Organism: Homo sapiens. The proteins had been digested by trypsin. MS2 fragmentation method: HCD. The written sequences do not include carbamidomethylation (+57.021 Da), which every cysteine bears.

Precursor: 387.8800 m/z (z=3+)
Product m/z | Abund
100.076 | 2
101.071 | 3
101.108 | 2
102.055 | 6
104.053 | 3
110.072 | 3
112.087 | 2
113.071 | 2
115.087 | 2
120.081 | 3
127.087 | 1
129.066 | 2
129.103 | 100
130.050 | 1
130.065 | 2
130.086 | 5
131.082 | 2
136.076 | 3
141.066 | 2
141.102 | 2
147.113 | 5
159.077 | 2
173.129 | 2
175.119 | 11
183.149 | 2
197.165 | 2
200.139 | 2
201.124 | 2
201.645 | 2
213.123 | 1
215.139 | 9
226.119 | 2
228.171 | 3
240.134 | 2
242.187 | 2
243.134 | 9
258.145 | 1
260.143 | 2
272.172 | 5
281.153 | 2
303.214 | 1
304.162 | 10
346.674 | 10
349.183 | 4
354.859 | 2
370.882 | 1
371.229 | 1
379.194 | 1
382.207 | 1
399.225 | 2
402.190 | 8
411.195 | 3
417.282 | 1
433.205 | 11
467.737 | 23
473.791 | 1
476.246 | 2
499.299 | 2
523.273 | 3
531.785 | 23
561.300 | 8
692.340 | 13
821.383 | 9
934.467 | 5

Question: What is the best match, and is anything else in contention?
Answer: VKLEMKEER (0.99)

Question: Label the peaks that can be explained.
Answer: 467.74 is y7^2 | 531.79 is y8^2 | 692.34 is y5 | 433.21 is y3 | 175.12 is y1 | 304.16 is y2 | 346.67 is y5^2 | 821.38 is y6 | 215.14 is internal LE-28 | 243.13 is internal LE | 561.30 is y4 | 402.19 is y6-18^2 | 102.06 is immonium E | 934.47 is y7 | 411.20 is y6^2 | 523.27 is y8-17^2 | 104.05 is immonium M | 228.17 is b2 | 242.19 is internal KL | 354.86 is y8^3 | 112.09 is immonium R-17 | 240.13 is internal KE-18 | 260.14 is internal MK | 101.11 is immonium K | 281.15 is y4^2 | 371.23 is internal KLE | 382.21 is p-17^3 | 258.15 is internal KE